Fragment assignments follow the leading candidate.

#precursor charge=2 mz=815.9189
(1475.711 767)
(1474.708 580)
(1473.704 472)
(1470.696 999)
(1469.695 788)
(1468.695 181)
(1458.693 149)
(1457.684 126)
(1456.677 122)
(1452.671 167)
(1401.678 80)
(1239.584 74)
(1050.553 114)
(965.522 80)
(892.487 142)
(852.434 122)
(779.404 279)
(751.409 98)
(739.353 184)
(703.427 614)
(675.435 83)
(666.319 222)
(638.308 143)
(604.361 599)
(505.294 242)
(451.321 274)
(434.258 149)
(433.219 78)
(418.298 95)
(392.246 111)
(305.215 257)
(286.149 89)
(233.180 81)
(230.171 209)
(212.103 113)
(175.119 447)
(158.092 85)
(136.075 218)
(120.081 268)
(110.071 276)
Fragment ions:
175.119 y1
638.308 y5
739.353 y6
852.434 y7
965.522 y8
1239.584 y10
392.246 b1
666.319 b3
779.404 b4
892.487 b5
1050.553 b7
158.092 y1-NH3
286.149 y2-NH3
433.219 y3-NH3
751.409 a4
120.081 immonium F
305.215 tag ion
ID: (tmtpro)-SC(cam)NLITGMFQR
Confidence in the match: 99%
Other contenders: none
Precursor error: -3.6 ppm
Bonds covered: 7 of 10
Protein match: Elongation factor 1-gamma (EEF1G, P26641)
Measured neutral mass: 1629.823 Da

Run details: Sample origin: Homo sapiens. Recorded for this sample: material: cells. Enzyme used for proteolysis: trypsin. Fragmentation method: HCD.